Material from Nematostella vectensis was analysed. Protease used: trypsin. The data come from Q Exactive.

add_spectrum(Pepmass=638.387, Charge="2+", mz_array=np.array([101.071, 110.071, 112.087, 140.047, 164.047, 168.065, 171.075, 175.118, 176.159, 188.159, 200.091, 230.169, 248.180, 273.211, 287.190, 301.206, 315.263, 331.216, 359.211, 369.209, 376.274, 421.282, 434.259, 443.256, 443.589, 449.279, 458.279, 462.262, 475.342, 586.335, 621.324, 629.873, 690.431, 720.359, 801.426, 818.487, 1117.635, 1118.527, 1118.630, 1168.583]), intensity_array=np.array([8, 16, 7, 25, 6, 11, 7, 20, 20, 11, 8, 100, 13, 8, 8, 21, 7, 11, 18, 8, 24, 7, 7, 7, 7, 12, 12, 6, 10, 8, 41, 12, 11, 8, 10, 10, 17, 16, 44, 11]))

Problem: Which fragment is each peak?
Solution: {"101.071": "Q immonium", "230.169": "cleaved tag", "331.216": "a1", "359.211": "b1", "376.274": "y1", "458.279": "b2", "475.342": "y2", "586.335": "b3", "629.873": "precursor-NH3++", "690.431": "y4", "801.426": "b5", "818.487": "y5"}

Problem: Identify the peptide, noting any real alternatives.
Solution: [+229.1629]-EVQSQVK[+229.1629]
Assignment confidence: high, 95%

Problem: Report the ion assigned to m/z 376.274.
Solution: At m/z 376.274 the ion is y1, which denotes the last residue (K), charge 1+.

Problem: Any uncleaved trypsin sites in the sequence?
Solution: No missed cleavages.

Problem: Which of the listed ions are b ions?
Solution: b1, b2, b3 and b5.